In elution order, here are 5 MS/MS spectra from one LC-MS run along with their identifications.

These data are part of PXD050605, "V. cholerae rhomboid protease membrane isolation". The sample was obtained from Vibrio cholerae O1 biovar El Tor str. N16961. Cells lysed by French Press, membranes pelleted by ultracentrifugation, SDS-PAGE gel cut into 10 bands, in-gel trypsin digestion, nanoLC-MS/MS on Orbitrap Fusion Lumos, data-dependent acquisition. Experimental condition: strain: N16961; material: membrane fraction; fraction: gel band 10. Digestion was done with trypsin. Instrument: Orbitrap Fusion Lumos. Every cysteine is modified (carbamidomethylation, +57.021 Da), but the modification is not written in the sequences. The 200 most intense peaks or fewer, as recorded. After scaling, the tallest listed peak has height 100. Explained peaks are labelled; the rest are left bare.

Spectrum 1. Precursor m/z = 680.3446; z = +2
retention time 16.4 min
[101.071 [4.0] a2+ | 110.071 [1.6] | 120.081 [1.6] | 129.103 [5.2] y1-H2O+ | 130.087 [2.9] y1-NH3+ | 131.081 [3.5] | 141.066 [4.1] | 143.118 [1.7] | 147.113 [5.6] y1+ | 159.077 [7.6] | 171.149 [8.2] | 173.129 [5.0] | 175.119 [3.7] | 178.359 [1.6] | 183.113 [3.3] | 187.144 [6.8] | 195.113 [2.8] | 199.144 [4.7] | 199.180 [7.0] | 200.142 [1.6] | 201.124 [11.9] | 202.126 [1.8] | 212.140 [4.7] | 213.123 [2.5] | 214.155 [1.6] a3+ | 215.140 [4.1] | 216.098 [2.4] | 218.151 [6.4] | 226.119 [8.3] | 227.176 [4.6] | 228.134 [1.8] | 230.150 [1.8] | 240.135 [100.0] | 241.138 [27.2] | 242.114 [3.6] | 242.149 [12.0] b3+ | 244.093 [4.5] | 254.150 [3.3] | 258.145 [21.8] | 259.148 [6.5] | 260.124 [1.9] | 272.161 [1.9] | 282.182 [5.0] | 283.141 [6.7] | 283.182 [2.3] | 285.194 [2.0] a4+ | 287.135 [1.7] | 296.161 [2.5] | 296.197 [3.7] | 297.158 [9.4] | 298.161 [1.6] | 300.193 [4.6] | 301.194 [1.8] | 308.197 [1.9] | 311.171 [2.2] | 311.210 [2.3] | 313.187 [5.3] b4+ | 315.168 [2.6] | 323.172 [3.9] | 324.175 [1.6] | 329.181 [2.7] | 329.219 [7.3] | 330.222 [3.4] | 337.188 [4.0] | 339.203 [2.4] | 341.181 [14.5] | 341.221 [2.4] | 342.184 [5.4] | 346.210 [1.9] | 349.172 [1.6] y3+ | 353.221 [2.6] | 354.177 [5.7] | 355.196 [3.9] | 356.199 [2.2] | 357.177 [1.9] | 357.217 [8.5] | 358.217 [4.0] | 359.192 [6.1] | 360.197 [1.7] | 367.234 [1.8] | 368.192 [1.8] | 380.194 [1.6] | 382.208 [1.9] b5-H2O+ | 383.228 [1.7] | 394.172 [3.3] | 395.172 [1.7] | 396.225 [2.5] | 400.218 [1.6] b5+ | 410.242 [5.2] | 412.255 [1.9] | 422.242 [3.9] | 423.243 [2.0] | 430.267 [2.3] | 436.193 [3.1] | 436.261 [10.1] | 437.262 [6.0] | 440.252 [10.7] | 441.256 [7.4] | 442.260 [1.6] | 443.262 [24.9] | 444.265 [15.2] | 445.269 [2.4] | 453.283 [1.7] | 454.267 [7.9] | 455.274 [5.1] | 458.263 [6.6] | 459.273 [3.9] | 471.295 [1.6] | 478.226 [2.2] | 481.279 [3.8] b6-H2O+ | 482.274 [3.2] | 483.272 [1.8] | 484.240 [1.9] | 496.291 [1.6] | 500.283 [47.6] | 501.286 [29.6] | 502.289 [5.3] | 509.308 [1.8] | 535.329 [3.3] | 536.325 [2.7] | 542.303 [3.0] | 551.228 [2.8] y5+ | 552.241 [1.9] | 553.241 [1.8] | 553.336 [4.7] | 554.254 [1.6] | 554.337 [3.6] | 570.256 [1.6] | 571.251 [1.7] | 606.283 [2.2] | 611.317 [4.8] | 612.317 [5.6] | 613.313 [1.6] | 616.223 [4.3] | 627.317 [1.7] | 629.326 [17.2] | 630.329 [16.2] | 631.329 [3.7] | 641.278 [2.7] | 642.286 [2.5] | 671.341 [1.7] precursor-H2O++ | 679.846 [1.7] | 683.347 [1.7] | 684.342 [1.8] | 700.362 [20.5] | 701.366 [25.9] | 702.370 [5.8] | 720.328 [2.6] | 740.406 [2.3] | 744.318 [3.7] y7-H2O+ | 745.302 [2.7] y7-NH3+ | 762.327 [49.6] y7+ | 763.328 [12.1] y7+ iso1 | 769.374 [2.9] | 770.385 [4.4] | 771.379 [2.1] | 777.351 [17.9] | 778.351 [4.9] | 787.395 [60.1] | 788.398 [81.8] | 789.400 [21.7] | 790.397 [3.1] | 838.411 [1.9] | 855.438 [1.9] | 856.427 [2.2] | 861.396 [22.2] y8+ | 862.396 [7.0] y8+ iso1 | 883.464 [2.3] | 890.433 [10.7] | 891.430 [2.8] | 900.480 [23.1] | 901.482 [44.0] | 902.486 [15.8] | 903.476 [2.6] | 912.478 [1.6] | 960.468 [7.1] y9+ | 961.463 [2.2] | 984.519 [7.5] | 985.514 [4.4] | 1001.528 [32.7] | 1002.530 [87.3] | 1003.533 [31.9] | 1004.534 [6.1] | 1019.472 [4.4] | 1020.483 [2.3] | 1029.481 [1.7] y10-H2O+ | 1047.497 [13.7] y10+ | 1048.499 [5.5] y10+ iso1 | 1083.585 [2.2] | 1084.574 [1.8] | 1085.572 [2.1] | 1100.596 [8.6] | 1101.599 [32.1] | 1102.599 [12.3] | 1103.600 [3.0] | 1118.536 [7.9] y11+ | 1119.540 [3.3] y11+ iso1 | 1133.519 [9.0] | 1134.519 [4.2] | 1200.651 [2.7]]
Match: AGIASVVPNDSSDK
Confidence in the match: highly likely, 90%

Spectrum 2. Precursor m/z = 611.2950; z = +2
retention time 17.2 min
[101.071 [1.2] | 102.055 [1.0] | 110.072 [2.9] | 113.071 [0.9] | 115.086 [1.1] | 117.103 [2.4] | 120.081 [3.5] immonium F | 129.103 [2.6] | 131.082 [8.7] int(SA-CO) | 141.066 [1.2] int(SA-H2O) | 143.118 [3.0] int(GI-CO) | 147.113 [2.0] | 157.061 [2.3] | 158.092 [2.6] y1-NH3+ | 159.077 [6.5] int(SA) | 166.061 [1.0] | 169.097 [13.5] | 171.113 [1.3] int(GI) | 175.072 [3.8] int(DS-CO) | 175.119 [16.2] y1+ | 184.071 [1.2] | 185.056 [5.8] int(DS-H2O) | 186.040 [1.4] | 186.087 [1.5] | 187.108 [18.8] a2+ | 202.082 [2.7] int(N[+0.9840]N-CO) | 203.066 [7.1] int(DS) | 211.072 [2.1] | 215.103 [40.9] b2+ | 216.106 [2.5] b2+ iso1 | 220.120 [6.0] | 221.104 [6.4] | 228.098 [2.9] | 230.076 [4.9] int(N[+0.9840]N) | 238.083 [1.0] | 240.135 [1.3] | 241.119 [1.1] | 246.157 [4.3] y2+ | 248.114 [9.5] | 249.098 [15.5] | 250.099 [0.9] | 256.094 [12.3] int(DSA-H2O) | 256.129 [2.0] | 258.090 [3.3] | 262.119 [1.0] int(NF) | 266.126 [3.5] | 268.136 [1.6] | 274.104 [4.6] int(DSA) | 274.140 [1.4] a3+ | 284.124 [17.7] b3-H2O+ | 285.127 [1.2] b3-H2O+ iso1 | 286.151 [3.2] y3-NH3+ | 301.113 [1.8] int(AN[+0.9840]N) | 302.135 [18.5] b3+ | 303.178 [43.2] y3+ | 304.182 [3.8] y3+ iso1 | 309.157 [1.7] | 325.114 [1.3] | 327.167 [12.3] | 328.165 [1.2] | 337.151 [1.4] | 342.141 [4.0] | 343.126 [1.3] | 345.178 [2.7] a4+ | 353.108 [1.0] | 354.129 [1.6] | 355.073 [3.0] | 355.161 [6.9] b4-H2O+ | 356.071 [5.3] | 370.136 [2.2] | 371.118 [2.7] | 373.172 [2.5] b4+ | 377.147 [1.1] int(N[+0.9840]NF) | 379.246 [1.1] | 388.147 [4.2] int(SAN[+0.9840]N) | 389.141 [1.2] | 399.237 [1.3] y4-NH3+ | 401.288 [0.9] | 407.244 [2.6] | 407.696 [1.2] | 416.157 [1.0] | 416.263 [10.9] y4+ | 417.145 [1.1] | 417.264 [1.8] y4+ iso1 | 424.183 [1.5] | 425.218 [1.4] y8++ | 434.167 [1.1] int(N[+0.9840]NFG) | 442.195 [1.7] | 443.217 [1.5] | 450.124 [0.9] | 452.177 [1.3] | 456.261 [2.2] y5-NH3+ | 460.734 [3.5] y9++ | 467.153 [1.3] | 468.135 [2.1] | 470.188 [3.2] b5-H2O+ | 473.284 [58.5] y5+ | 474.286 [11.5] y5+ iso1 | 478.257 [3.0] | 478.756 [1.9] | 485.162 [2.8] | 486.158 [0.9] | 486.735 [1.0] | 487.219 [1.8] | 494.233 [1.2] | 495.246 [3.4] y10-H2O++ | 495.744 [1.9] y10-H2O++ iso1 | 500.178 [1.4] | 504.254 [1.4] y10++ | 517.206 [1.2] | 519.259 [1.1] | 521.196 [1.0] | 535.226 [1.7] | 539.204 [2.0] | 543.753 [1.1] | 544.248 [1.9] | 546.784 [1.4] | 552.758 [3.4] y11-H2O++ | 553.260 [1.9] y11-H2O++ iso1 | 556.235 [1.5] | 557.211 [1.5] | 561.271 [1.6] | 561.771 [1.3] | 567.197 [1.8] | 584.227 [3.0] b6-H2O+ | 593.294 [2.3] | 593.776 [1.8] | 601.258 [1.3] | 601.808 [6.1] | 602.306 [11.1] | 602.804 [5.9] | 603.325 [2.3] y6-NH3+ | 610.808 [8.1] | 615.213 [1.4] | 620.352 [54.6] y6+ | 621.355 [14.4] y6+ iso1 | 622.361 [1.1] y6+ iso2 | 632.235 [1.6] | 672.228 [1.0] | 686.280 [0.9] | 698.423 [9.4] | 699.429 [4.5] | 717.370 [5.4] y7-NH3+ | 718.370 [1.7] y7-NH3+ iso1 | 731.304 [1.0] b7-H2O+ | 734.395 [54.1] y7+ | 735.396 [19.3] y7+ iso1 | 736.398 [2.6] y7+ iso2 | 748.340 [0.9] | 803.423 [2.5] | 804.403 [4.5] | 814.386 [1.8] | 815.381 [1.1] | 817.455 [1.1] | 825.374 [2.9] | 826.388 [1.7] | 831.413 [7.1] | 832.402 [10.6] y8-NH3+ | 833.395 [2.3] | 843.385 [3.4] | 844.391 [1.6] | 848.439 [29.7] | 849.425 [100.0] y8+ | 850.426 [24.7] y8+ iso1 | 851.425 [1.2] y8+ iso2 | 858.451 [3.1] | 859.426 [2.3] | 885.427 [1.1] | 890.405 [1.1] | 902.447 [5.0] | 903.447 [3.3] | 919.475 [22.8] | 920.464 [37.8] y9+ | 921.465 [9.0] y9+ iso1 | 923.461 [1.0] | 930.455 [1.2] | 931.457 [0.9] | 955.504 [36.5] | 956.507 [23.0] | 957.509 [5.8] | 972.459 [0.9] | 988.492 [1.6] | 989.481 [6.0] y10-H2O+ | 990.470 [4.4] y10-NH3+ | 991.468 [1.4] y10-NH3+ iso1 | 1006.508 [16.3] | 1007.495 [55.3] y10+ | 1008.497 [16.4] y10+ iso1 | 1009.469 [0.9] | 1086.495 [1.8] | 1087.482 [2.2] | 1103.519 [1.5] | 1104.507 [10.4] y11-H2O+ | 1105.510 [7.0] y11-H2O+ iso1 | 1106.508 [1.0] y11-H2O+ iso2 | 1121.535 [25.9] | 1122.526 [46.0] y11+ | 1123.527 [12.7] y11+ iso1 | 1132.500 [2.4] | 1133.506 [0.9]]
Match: VDSAN[+0.9840]NFGIGAR
Confidence in the match: almost certain, 98%

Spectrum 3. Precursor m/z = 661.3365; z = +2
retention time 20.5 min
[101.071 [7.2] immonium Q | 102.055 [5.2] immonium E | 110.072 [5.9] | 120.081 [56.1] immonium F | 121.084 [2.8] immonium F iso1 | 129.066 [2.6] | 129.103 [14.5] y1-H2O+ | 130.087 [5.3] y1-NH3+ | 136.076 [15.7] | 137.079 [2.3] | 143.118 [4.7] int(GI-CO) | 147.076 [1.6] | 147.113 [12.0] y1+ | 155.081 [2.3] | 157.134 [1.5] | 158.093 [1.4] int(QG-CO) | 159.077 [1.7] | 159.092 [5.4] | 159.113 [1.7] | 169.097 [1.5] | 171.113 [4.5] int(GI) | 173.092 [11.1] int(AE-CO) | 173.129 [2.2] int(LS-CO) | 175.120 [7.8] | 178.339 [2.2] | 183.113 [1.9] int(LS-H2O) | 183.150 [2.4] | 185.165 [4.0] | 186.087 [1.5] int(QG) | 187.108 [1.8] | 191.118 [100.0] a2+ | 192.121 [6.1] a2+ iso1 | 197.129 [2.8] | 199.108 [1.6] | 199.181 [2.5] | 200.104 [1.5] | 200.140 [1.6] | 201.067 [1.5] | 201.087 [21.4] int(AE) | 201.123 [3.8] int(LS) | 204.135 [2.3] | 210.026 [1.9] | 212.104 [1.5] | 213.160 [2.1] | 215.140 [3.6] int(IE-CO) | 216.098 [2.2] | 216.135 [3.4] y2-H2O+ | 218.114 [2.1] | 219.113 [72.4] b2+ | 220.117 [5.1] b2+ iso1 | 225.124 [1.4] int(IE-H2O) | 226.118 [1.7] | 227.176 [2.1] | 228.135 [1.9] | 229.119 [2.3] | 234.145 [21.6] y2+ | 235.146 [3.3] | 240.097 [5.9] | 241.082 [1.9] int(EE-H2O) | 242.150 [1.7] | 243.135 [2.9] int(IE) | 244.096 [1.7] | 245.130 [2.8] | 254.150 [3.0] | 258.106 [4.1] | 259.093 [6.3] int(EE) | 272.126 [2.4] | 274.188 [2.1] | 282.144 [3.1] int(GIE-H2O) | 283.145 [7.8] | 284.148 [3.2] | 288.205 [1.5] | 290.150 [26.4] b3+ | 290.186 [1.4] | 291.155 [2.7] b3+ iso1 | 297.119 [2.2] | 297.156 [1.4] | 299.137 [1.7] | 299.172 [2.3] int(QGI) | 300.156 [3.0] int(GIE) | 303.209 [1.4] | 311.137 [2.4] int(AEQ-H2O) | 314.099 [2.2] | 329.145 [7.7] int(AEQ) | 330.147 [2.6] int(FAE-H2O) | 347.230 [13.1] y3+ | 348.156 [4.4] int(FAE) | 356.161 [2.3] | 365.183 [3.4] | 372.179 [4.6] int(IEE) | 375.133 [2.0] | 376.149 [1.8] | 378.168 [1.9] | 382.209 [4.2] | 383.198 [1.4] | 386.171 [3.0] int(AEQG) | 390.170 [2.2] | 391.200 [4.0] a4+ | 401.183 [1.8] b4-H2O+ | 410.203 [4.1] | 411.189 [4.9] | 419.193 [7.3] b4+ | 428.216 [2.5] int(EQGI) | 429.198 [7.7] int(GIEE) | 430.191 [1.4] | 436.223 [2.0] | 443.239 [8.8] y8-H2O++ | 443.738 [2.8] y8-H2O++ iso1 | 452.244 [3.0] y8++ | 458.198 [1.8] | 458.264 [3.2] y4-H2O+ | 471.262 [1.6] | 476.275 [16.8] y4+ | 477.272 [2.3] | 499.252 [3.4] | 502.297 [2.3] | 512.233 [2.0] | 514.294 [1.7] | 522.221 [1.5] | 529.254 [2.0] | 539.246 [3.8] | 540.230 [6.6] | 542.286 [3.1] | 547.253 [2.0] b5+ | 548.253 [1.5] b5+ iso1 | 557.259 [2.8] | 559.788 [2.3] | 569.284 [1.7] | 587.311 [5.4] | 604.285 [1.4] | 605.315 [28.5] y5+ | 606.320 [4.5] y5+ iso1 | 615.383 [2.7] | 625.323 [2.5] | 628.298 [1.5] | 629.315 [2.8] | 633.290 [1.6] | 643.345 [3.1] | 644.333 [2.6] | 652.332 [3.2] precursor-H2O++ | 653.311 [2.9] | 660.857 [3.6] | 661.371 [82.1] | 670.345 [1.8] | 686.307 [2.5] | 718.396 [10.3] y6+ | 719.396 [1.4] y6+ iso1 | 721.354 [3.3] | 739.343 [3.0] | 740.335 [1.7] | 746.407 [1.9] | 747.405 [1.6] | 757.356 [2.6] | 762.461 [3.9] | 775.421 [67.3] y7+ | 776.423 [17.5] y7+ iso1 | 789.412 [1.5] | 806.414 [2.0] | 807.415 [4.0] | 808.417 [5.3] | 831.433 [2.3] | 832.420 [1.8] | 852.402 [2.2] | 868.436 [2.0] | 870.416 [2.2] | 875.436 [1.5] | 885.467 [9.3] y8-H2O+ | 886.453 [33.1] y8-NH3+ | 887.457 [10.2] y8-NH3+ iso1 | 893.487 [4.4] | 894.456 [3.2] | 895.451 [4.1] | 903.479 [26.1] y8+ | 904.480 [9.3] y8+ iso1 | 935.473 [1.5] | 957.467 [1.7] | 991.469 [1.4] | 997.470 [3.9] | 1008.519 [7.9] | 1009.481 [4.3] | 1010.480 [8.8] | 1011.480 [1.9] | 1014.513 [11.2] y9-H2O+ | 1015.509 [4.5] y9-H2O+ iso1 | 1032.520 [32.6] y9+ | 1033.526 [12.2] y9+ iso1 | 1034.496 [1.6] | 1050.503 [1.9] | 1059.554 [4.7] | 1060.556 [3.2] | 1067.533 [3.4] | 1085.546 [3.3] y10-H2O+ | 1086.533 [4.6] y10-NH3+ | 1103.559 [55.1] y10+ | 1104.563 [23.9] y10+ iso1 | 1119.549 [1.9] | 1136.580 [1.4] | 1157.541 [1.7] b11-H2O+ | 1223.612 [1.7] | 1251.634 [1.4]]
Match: AFAEQGIEELSK
Confidence in the match: almost certain, 99%

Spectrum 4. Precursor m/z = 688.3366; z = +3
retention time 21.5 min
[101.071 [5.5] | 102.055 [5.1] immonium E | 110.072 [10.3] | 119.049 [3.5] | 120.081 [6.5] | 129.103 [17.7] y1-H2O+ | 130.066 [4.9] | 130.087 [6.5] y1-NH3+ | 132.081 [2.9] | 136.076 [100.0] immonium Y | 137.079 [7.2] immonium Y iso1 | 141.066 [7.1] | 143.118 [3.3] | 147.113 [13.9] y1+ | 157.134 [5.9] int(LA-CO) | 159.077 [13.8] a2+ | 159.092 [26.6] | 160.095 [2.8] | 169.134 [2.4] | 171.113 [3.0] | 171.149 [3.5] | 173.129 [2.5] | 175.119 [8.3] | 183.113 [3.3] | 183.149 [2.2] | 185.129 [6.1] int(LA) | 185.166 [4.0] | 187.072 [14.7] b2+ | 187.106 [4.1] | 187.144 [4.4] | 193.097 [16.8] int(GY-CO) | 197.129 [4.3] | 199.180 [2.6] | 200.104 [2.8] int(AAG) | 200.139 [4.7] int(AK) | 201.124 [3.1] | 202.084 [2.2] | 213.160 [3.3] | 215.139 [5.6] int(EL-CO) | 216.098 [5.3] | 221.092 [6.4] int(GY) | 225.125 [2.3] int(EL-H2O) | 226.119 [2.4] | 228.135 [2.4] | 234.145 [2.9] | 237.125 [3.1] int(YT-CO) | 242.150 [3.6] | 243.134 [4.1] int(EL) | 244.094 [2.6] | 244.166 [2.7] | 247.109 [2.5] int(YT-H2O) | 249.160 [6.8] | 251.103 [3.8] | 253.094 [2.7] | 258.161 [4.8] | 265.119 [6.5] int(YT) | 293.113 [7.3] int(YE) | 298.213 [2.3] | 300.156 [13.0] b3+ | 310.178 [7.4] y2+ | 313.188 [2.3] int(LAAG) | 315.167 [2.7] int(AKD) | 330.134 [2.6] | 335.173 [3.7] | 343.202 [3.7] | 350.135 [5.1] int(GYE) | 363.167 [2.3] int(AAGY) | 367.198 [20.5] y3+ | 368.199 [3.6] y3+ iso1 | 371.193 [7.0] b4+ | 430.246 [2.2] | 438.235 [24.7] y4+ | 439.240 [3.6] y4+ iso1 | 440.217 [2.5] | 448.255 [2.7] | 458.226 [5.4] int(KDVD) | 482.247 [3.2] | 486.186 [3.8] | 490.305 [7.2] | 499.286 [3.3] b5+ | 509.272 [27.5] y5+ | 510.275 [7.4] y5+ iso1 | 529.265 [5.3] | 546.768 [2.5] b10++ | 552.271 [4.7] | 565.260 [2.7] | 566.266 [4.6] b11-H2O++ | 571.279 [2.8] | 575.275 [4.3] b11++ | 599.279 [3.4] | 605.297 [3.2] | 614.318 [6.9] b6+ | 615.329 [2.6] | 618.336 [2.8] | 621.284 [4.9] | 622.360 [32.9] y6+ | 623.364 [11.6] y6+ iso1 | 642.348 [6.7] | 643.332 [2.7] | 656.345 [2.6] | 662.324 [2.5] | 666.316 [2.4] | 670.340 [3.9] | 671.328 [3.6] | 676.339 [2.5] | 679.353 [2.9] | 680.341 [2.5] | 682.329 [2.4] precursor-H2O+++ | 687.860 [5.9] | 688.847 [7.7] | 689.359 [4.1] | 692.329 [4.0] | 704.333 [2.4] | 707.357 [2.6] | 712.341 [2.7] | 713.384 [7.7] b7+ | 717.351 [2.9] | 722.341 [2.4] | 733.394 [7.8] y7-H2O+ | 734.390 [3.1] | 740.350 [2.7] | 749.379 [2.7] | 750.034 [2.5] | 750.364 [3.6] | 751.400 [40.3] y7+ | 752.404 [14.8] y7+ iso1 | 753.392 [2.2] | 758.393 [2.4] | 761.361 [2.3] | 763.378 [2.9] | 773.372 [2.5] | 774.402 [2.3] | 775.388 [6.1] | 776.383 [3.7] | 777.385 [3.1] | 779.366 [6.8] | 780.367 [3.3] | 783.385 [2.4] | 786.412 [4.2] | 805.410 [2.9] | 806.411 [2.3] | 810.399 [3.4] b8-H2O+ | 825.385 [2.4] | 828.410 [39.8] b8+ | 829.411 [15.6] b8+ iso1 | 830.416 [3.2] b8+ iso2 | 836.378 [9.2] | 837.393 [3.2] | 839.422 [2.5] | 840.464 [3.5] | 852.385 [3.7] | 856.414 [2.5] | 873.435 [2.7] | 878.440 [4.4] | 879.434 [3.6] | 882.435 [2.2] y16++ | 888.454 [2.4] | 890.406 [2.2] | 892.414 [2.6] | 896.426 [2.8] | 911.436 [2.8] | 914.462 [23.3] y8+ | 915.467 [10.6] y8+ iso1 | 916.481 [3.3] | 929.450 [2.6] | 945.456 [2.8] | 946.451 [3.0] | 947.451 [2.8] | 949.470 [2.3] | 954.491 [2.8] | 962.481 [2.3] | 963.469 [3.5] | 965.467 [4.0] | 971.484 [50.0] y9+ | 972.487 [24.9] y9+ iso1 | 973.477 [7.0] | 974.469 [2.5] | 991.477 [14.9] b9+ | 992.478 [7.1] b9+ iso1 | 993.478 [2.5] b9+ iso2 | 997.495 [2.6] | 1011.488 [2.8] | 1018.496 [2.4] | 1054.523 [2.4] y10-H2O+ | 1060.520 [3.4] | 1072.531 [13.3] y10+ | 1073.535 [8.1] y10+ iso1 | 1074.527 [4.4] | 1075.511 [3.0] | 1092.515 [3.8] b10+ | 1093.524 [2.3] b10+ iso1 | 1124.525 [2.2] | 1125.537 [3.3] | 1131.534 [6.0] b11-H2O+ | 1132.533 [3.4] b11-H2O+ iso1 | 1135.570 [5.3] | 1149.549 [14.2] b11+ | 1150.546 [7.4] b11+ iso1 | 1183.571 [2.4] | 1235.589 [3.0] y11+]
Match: GELAKDVDYTGYELAAGYK
Confidence in the match: almost certain, 99%

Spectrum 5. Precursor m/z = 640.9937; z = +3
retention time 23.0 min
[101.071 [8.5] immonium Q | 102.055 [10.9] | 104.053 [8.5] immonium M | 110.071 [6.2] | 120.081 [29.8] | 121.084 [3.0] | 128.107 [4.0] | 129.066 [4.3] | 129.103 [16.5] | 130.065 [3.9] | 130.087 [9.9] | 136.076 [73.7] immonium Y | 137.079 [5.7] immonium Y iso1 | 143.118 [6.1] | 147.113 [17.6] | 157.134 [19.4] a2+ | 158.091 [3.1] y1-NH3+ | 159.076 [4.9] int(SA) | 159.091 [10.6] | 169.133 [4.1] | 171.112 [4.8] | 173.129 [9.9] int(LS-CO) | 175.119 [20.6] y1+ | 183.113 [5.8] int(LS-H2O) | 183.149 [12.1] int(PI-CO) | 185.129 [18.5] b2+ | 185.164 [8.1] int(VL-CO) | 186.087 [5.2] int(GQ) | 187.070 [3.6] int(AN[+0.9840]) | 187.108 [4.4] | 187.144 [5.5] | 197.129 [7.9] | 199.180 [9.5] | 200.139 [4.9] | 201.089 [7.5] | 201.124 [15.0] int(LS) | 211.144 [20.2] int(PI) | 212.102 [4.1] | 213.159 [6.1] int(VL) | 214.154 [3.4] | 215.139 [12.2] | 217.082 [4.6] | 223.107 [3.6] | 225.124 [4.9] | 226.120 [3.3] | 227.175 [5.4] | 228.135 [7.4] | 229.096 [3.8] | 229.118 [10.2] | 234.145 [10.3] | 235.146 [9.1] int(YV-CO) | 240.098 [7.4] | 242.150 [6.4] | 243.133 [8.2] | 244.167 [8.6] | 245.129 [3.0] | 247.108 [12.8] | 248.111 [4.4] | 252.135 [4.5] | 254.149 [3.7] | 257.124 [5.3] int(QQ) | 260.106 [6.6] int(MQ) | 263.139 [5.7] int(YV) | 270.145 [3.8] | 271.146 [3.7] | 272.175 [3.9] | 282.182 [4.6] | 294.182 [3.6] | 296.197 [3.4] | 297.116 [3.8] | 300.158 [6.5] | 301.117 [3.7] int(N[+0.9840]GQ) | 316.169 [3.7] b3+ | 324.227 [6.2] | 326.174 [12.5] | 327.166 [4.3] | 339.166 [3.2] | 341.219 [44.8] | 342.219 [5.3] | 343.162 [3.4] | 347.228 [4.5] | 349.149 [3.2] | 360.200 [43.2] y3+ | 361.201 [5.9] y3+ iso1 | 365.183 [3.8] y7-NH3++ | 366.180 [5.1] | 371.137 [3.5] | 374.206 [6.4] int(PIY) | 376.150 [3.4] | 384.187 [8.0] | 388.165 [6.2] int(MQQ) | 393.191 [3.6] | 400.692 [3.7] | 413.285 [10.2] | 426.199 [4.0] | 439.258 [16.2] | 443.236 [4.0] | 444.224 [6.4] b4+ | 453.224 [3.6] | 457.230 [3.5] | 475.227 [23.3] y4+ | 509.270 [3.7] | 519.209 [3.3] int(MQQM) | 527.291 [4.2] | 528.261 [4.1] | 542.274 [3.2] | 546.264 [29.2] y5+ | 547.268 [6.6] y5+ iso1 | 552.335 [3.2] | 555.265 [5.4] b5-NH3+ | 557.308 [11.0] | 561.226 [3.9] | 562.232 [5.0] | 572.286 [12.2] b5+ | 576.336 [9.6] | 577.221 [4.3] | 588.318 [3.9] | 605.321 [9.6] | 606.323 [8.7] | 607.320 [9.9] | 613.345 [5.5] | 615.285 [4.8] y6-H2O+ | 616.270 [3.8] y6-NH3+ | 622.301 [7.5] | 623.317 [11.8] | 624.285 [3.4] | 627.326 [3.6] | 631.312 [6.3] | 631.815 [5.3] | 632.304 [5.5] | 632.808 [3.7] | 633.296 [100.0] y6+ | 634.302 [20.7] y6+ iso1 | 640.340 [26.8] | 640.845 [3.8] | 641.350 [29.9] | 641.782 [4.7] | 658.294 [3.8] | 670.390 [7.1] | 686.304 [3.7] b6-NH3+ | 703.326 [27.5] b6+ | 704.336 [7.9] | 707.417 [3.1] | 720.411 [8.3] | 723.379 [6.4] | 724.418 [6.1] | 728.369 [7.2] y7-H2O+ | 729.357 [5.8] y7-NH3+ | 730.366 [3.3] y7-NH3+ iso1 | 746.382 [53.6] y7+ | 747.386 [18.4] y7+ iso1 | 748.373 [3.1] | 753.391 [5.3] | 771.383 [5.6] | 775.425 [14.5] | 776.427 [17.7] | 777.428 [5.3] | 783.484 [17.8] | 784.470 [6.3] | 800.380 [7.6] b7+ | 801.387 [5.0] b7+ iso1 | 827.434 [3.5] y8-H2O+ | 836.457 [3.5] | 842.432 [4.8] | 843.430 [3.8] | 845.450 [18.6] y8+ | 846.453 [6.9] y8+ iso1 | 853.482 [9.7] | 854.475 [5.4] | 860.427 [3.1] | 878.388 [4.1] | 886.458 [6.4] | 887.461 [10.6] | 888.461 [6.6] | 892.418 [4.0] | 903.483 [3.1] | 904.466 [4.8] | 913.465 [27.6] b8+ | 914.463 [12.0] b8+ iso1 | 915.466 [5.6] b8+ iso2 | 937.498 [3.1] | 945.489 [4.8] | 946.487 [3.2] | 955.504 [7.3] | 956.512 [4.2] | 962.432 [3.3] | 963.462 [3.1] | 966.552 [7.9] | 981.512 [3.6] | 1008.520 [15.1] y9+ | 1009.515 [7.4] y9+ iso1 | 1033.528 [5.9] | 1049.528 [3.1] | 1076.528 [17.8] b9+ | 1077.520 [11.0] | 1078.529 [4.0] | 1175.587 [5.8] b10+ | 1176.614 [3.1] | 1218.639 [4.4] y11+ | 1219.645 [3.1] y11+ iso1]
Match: ALMQQMPIYVLSAN[+0.9840]GQR
Confidence in the match: almost certain, 99%